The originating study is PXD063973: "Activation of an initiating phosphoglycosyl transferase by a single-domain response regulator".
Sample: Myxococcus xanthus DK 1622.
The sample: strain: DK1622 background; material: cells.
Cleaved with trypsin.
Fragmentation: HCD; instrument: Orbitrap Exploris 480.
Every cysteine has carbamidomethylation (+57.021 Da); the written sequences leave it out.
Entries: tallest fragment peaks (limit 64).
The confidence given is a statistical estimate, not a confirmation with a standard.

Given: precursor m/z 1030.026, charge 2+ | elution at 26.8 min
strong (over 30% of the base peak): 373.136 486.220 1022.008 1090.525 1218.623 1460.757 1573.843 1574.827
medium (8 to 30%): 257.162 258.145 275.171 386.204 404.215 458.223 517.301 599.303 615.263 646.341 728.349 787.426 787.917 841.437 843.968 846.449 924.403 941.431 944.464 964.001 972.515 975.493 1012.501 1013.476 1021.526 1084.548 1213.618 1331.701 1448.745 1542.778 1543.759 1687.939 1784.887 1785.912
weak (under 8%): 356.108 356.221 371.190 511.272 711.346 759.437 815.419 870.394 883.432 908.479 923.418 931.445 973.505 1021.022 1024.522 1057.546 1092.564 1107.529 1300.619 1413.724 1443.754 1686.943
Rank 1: DQEIIELKDESLELEQK (high)
Cleavages seen: 15 of 16 | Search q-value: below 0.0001 | Protein match: Response regulator FrzS (frzS, Q1D4U9) | Protein positions: 364-380 | Taxon: Myxococcus xanthus
Assigned peaks: 373.14 -> b3, 486.22 -> b4, 1460.76 -> y12, 1573.84 -> y13, 1090.53 -> y9, 1218.62 -> y10, 1331.70 -> y11, 728.35 -> b6, 1021.53 -> precursor-NH3++, 517.30 -> y4, 275.17 -> y2, 599.30 -> b5, 258.15 -> y2-NH3, 404.22 -> y3, 386.20 -> y3-H2O, 972.52 -> y16++, 843.97 -> y14++, 646.34 -> y5, 458.22 -> a4, 787.43 -> y13++, 975.49 -> y8, 841.44 -> b7, 257.16 -> y2-H2O, 1542.78 -> b13, 1784.89 -> b15, 964.00 -> y16-NH3++, 1687.94 -> y14 M+1, 1213.62 -> b10, 1084.55 -> b9, 846.45 -> y7, 1413.72 -> b12, 1021.02 -> precursor-H2O++, 356.22 -> EII internal, 1300.62 -> b11, 759.44 -> y6, 908.48 -> y15++, 356.11 -> b3-NH3, 371.19 -> QEI internal, 1686.94 -> y14